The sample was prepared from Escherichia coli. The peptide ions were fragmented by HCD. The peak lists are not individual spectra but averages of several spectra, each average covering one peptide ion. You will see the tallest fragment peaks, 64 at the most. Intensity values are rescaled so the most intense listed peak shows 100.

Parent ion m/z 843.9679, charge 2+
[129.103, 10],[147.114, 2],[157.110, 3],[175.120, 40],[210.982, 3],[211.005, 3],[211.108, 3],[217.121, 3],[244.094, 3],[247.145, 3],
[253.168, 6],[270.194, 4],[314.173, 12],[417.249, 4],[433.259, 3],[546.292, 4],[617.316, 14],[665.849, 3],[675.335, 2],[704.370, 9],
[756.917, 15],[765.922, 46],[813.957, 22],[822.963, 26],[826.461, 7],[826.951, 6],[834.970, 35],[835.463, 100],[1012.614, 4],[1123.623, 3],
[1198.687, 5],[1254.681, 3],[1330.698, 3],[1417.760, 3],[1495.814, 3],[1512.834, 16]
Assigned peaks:
y1+ +R 175.120
y3+ +IE 417.249
y4+ +E 546.292
y5+ +E 675.335
y10+ 1254.681
y11+ +Y 1417.760
b2+ +LR 270.194
b3+ +Y 433.259
b8+ 1012.614
b12+ 1512.834
b12++ 756.917
y1-H2O+ 157.110
b2-NH3+ 253.168
b12-NH3+ 1495.814
precursor-H2O++ 834.970
precursor-NH3++ 835.463
Potential peptides:
- LRYPNVIREEIER, firm, 99%
Modifications: none | Source protein: Lysine-sensitive aspartokinase 3 (lysC, P08660) | Taxon: Escherichia coli | Residues whose order the peaks leave open: L1-R2, P4-R8, I11-E12